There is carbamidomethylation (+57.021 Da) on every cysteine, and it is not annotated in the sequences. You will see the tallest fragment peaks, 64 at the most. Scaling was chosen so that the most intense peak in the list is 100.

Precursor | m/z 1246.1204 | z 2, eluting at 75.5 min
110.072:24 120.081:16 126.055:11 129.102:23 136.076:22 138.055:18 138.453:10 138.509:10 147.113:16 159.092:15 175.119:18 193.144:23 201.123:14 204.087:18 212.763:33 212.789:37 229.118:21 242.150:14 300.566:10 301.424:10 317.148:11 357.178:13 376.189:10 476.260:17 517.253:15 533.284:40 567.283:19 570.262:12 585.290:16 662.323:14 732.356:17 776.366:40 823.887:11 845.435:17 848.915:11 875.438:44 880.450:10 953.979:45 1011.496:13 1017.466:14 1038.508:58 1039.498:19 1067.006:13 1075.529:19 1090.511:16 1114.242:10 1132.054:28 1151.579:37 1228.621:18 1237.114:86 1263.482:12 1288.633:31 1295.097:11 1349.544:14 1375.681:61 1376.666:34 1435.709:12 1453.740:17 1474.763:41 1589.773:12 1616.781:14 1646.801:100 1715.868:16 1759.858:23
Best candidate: EVLQDFIGDVSHLYVNEGPFGR, 0.99
PTMs: none
Chemical formula: C113H167N29O35
Backbone bonds with an ion: 18 of 21
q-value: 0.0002
From protein: Venom phosphodiesterase CdcPDE (LOC100536156, A0AC58HZM9)
Organism: Danio rerio
Ions assigned: {"175.12": "y1", "476.26": "y4", "533.28": "y5", "662.32": "y6", "776.37": "y7", "875.44": "y8", "1038.51": "y9", "1151.58": "y10", "1288.63": "y11", "1375.68": "y12", "1474.76": "y13", "1589.77": "y14", "1646.80": "y15", "823.89": "y15++", "1759.86": "y16", "880.45": "y16++", "953.98": "y17++", "1011.50": "y18++", "1075.53": "y19++", "1132.05": "y20++", "229.12": "b2", "585.29": "b5", "732.36": "b6", "845.44": "b7", "1453.74": "b13", "1616.78": "b14", "1715.87": "b15", "1067.01": "y19-NH3++", "567.28": "b5-H2O", "1435.71": "b13-H2O", "201.12": "a2", "1237.11": "p-H2O++", "242.15": "internal LQ", "357.18": "internal LQD", "376.19": "internal DFI", "110.07": "imm H", "120.08": "imm F", "136.08": "imm Y"}

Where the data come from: Biological source: Danio rerio. GI tract homogenized in 1% SDS with sonication; proteins run ~2 cm into 12% SDS-PAGE, in-gel reduction, alkylation and trypsin digestion; peptides extracted with formic acid/acetonitrile; label-free LC-MS/MS on Q Exactive HF. Sample details: material: gastrointestinal tract. Proteins were cut into peptides with trypsin. The instrument in this experiment was Q Exactive HF; ions were fragmented by HCD.